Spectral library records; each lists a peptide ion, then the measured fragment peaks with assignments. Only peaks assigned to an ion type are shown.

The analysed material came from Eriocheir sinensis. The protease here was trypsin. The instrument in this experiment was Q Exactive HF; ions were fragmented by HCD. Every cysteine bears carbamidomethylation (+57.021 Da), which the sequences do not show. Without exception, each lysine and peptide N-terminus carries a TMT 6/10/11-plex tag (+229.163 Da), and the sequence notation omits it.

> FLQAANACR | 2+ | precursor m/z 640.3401
101.071 | 49 imm(Q)
112.087 | 126 imm(R-NH3)
120.081 | 38 imm(F)
133.043 | 88 imm(C(cam))
158.093 | 152 y1-NH3
175.119 | 588 y1
230.170 | 1000 cleaved tag
318.122 | 181 y2-NH3
349.243 | 112 a1
377.238 | 270 b1
389.160 | 27 y3-NH3
406.186 | 25 y3
462.328 | 33 a2
490.322 | 162 b2
503.202 | 34 y4-NH3
520.228 | 27 y4
590.385 | 23 a3
591.266 | 71 y5
618.383 | 189 b3
631.829 | 96 precursor-NH3++
662.302 | 107 y6
689.417 | 179 b4
760.456 | 125 b5
790.363 | 159 y7
874.497 | 153 b6
903.445 | 213 y8
917.543 | 25 a7
945.532 | 92 b7
Match confidence: confident, 99%

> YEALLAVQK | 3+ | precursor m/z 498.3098
101.071 | 40 imm(Q)
102.055 | 13 imm(E)
136.076 | 21 imm(Y)
143.118 | 118 internal AV-CO
157.134 | 23 internal AL-CO
171.113 | 36 internal AV
185.128 | 32 internal AL
228.134 | 32 internal VQ
230.170 | 276 cleaved tag
244.157 | 134 y2-NH3++
252.671 | 64 y2++
302.205 | 24 y3++
365.239 | 37 a1
376.275 | 605 y1
393.233 | 75 b1
486.325 | 59 y7++
487.307 | 255 y2-NH3
494.278 | 20 a2
504.334 | 791 y2
522.276 | 186 b2
565.319 | 51 a3
586.377 | 13 y3-NH3
593.313 | 578 b3
603.403 | 255 y3
657.413 | 23 y4-NH3
674.439 | 154 y4
678.402 | 77 a4
706.397 | 1000 b4
787.520 | 20 y5
791.485 | 31 a5
819.480 | 386 b5
862.523 | 11 a6
890.518 | 257 b6
Match confidence: confident, 99%

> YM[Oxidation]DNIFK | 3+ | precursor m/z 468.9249
104.053 | 39 imm(M)
120.081 | 545 imm(F)
136.076 | 79 imm(Y)
230.077 | 46 internal DN
230.170 | 412 cleaved tag
262.176 | 15 y2++
365.238 | 84 a1
376.275 | 860 y1
393.233 | 315 b1
523.344 | 1000 y2
540.268 | 270 b2
591.296 | 119 b3-CH4SO
636.428 | 65 y3
655.295 | 250 b3
705.340 | 176 b4-CH4SO
741.343 | 39 a4
751.333 | 18 b4-H2O
769.338 | 308 b4
Match confidence: confident, 98%

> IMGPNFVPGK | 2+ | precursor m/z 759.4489
104.053 | 15 imm(M)
120.081 | 75 imm(F)
212.103 | 14 internal PN
230.170 | 672 cleaved tag
315.259 | 225 a1
343.254 | 385 b1
359.172 | 18 internal PNF
376.275 | 152 y1
416.194 | 14 internal GPNF
433.296 | 25 y2
446.300 | 45 a2
474.294 | 239 b2
530.350 | 1000 y3
531.316 | 167 b3
629.420 | 133 y4
714.420 | 14 a5
742.411 | 111 b5
750.441 | 42 precursor-H2O++
750.936 | 50 precursor-NH3++
751.440 | 55 precursor-NH3++ 13C
776.489 | 47 y5
861.487 | 106 a6
889.479 | 240 b6
960.552 | 78 a7
987.582 | 74 y7
988.547 | 293 b7
1044.604 | 100 y8
1175.647 | 91 y9
Match confidence: confident, 99%

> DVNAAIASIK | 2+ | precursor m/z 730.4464
230.170 | 848 cleaved tag
345.197 | 813 b1
356.193 | 29 internal VNAA
376.275 | 882 y1
416.270 | 184 a2
444.265 | 466 b2
489.358 | 214 y2
530.313 | 52 a3
558.308 | 532 b3
558.379 | 39 y3-H2O
576.392 | 529 y3
601.351 | 204 a4
629.345 | 473 b4
647.428 | 720 y4
672.386 | 91 a5
700.383 | 1000 b5
721.442 | 141 precursor-H2O++
721.937 | 388 precursor-NH3++
760.511 | 344 y5
785.467 | 58 a6
813.466 | 611 b6
831.549 | 326 y6
884.504 | 360 b7
902.588 | 194 y7
953.524 | 136 b8-H2O
971.537 | 260 b8
1016.627 | 258 y8
1066.604 | 130 b9-H2O
1115.700 | 121 y9
Match confidence: confident, 99%

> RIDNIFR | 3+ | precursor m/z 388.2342
112.087 | 70 imm(R-NH3)
120.081 | 401 imm(F)
158.092 | 99 y1-NH3
175.119 | 373 y1
193.639 | 62 b1++
230.170 | 1000 cleaved tag
305.161 | 52 y2-NH3
307.695 | 412 b3++
322.187 | 159 y2
364.716 | 149 b4++
421.258 | 62 b5++
435.271 | 61 y3
482.329 | 28 b2-NH3
532.288 | 40 y4-NH3
549.315 | 139 y4
597.354 | 52 b3-NH3
711.400 | 36 b4-NH3
777.426 | 31 y6
Match confidence: probable, 95%